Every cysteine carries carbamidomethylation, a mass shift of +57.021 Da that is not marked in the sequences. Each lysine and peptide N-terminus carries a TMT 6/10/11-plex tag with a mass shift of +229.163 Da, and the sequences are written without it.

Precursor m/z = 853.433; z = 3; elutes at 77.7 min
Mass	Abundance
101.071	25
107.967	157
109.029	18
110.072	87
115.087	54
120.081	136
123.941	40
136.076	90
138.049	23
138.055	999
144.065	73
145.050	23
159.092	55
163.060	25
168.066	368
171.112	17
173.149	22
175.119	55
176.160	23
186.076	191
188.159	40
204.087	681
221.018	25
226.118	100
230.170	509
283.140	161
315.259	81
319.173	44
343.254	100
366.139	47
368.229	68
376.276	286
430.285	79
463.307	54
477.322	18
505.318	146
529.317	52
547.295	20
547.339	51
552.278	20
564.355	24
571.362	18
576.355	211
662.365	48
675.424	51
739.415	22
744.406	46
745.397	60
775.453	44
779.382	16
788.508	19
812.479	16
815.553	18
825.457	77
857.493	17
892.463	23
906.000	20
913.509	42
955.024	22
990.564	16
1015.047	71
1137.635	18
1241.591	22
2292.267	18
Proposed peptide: N[+730.2644]MTLFSDLVAEK with an M+2 precursor
Est. probability: 90%
Other contenders: none
Elemental formula: C104[13C]8H184N18[15N]2O44S | Calculated monoisotopic mass: 2555.2705 Da | Share of listed intensity explained: 65% | Order not shown by the fragments: N1-L4, S6-D7
Annotated peaks:
- y1, 376.276
- y2, 505.318
- y3, 576.355
- y4, 675.424
- y5, 788.508
- y7, 990.564
- y8, 1137.635
- HexNAc fragment oxonium, 138.055
- HexNAc fragment oxonium, 144.065
- HexNAc-2H2O oxonium, 168.066
- HexNAc-H2O oxonium, 186.076
- HexNAc oxonium, 204.087
- HexHexNAc oxonium, 366.139
- Y0^2, 913.509
- Y1^2, 1015.047
- int(VA), 171.112
- immonium F, 120.081
- tag ion, 230.170

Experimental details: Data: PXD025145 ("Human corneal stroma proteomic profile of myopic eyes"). The sample was prepared from Homo sapiens. The protease used was trypsin. The mass spectrometer used was Q Exactive, with HCD as the fragmentation method.